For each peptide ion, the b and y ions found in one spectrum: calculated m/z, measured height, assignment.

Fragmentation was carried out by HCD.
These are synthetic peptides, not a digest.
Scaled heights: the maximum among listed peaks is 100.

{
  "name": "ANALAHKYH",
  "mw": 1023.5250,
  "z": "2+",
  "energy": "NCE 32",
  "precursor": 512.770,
  "m_z": [156.08,186.09,257.12,292.65,319.14,328.17,370.21,384.71,420.23,441.25,447.24,477.25,578.30,584.29,655.33,706.40,768.42,839.45,869.46,953.50],
  "intensity": [82,86,100,7,31,19,14,19,43,5,33,30,9,47,74,14,29,24,13,1],
  "ann": ["y(1)","b(2)","b(3)","y(4)++","y(2)","y(5)++","b(4)","y(6)++","y(7)++","b(5)","y(3)","y(8)++","b(6)","y(4)","y(5)","b(7)","y(6)","y(7)","b(8)","y(8)"]
}

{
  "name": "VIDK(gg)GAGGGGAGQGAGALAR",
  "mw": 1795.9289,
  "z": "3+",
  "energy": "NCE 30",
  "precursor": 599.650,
  "m_z": [175.12,213.16,246.16,328.19,359.24,372.21,430.28,487.30,499.26,527.77,550.28,558.34,570.32,585.80,591.80,614.31,615.36,620.31,698.38,735.38,743.42,755.40,792.90,800.44,812.43,849.44,869.45,871.47,926.47,928.50,997.51,1054.53,1099.56,1170.60,1227.62],
  "intensity": [9,17,8,4,11,2,7,52,4,3,2,22,4,2,3,2,100,4,6,5,14,5,17,29,3,2,3,5,6,5,7,6,7,3,5],
  "ann": ["y(1)","b(2)","y(2)","b(3)","y(3)","y(8)++","y(4)","y(5)","b(11)++","b(12)++","y(14)++","y(6)","b(4)","y(15)++","b(13)++","y(16)++","y(7)","b(14)++","b(6)","y(17)++","y(8)","b(7)","y(18)++","y(9)","b(8)","y(19)++","b(9)","y(10)","b(10)","y(11)","b(11)","b(12)","y(14)","y(15)","y(16)"]
}

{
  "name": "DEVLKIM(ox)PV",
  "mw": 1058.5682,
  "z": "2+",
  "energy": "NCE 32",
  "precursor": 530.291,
  "m_z": [118.09,215.14,245.08,344.15,362.17,423.23,457.23,475.26,585.32,603.35,698.41,716.44,815.51,845.44],
  "intensity": [2,92,100,25,14,2,8,3,4,22,17,40,24,26],
  "ann": ["y(1)","y(2)","b(2)","b(3)","y(3)","b(7)++","b(4)","y(4)","b(5)","y(5)","b(6)","y(6)","y(7)","b(7)"]
}

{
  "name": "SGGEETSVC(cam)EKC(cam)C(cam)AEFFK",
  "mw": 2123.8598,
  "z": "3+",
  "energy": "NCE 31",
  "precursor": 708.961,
  "m_z": [145.06,147.11,202.08,294.18,331.12,441.25,460.17,481.20,545.25,561.22,570.29,609.77,641.33,648.25,689.78,739.32,778.29,782.83,801.36,833.36,897.88,961.39,962.40,990.91,1019.42,1089.49,1218.53,1378.56,1477.63],
  "intensity": [62,28,53,40,24,33,8,2,9,4,10,6,11,1,69,39,4,70,18,100,77,37,34,43,16,22,16,26,5],
  "ann": ["b(2)","y(1)","b(3)","y(2)","b(4)","y(3)","b(5)","y(7)++","y(8)++","b(6)","y(4)","y(9)++","y(5)","b(7)","y(10)++","y(11)++","b(14)++","y(12)++","y(6)","y(13)++","y(14)++","y(7)","y(15)++","y(16)++","y(17)++","y(8)","y(9)","y(10)","y(11)"]
}

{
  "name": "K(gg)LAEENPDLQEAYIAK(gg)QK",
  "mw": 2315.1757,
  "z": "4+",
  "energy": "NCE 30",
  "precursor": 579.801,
  "m_z": [147.11,275.17,294.68,351.22,356.23,400.20,427.27,432.75,448.73,506.24,506.60,517.31,556.31,562.78,588.35,596.82,626.81,653.36,685.35,691.33,701.43,710.88,726.85,759.40,799.39,808.38,816.42,864.49,900.44,935.53,1011.47,1064.57,1124.56,1192.63,1305.72],
  "intensity": [6,11,5,12,14,3,16,6,1,5,3,31,18,4,100,3,4,5,33,7,44,3,3,45,29,1,3,30,1,14,7,12,2,3,2],
  "ann": ["y(1)","y(2)","y(4)++","y(5)++","b(2)","b(6)++","b(3)","y(6)++","b(7)++","b(8)++","y(12)+++","y(3)","b(4)","b(9)++","y(4)","y(9)++","b(10)++","y(10)++","b(5)","b(11)++","y(5)","y(11)++","b(12)++","y(12)++","b(6)","b(13)++","y(13)++","y(6)","b(15)++","y(7)","b(8)","y(8)","b(9)","y(9)","y(10)"]
}

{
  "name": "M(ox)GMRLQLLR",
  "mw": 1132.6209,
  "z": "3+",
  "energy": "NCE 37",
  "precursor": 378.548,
  "m_z": [175.12,288.20,399.77,401.29,529.35,642.43],
  "intensity": [100,21,16,27,33,42],
  "ann": ["y(1)","y(2)","y(6)++","y(3)","y(4)","y(5)"]
}

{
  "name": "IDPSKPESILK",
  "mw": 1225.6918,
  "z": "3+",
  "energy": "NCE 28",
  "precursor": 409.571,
  "m_z": [147.11,229.12,260.20,343.71,407.76,451.27,460.31,499.80,557.31,589.36,686.41,814.50,854.43,901.54,967.51],
  "intensity": [11,24,6,1,7,7,5,100,19,2,50,8,2,14,1],
  "ann": ["y(1)","b(2)","y(2)","y(6)++","y(7)++","y(8)++","y(4)","y(9)++","y(10)++","y(5)","y(6)","y(7)","b(8)","y(8)","b(9)"]
}

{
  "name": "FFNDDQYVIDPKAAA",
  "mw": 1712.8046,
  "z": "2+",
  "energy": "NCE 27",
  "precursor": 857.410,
  "m_z": [161.09,295.14,360.22,409.19,457.28,524.21,572.30,639.24,685.39,710.34,767.30,784.46,930.36,947.52,1029.43,1075.58,1142.52,1190.61,1257.54,1305.63,1419.68],
  "intensity": [4,16,5,6,100,6,30,11,22,3,4,22,11,15,8,8,6,7,6,5,11],
  "ann": ["y(2)","b(2)","y(4)","b(3)","y(5)","b(4)","y(6)","b(5)","y(7)","y(13)++","b(6)","y(8)","b(7)","y(9)","b(8)","y(10)","b(9)","y(11)","b(10)","y(12)","y(13)"]
}

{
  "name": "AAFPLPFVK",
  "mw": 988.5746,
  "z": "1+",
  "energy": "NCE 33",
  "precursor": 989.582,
  "m_z": [147.11,246.18,290.15,387.20,393.25,490.30,500.29,597.34,603.39,700.44,744.41,843.48,847.51],
  "intensity": [2,13,10,16,4,100,4,2,3,31,3,2,8],
  "ann": ["y(1)","y(2)","b(3)","b(4)","y(3)","y(4)","b(5)","b(6)","y(5)","y(6)","b(7)","b(8)","y(7)"]
}

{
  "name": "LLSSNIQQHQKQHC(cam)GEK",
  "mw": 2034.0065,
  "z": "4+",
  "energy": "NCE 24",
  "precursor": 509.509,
  "m_z": [227.18,545.60,574.61,576.27,603.62,641.31,704.33,760.87,817.89,861.41,904.93],
  "intensity": [12,3,6,1,100,15,4,2,4,1,1],
  "ann": ["b(2)","y(13)+++","y(14)+++","y(9)++","y(15)+++","y(16)+++","y(11)++","y(12)++","y(13)++","y(14)++","y(15)++"]
}